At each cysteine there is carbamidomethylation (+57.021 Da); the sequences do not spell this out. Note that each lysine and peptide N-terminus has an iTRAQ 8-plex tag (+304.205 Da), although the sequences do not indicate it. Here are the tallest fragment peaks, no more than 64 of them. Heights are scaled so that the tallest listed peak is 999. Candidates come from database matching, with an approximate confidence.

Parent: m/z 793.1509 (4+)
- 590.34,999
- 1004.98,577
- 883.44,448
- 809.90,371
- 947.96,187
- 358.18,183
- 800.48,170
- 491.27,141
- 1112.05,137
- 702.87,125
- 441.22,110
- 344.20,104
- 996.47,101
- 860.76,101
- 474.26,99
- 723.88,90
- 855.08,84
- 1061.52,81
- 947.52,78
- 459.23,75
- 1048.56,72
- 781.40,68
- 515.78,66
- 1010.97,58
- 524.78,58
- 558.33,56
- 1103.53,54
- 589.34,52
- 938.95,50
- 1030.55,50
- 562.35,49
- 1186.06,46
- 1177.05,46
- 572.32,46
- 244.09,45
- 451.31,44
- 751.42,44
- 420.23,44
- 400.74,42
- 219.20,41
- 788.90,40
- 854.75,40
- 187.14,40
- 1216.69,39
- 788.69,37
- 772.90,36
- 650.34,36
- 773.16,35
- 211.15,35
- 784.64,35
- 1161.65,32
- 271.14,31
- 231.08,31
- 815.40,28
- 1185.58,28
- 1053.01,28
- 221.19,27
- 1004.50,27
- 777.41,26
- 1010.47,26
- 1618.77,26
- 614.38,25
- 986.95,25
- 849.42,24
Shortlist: {"DAVPLM(ox)TLNEFGDFSEEEFKAR": "almost certain"}
Mods: oxidation on M6
Calculated monoisotopic mass: 3168.5899 Da
Error: -4.9 ppm
Protein: Cathepsin propeptide inhibitor domain-containing protein (PTTT1_LOCUS477, A0A8J9S156)
Residues: 103-124
Organism: Phaeodactylum tricornutum
Precursor neutral mass: 3168.574 Da
Residues the ladder does not order: P4-L5, S15-R22
Annotation: 650.34: y8²⁺; 723.88: y9²⁺; 781.40: y10²⁺; 1618.77: y11; 809.90: y11²⁺; 883.44: y12²⁺; 947.96: y13²⁺; 1004.98: y14²⁺; 1061.52: y15²⁺; 1112.05: y16²⁺; 1185.58: y17²⁺; 860.76: y19³⁺; 420.23: b1; 491.27: b2; 590.34: b3; 800.48: b5; 947.52: b6; 1048.56: b7; 1161.65: b8; 938.95: y13-H2O²⁺; 996.47: y14-NH3²⁺; 1053.01: y15-NH3²⁺; 1103.53: y16-NH3²⁺; 1177.05: y17-NH3²⁺; 1030.55: b7-H2O; 562.35: a3; 788.90: parent-NH3⁴⁺; 211.15: internal PL; 244.09: internal NE; 358.18: internal PLM(ox); 459.23: internal PLM(ox)T

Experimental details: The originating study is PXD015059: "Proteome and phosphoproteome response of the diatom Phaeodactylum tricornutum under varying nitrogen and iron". This sample is of Phaeodactylum tricornutum origin. Experimental condition: material: cells. Proteins were subjected to digestion with trypsin. The peptides were measured on LTQ Orbitrap Velos.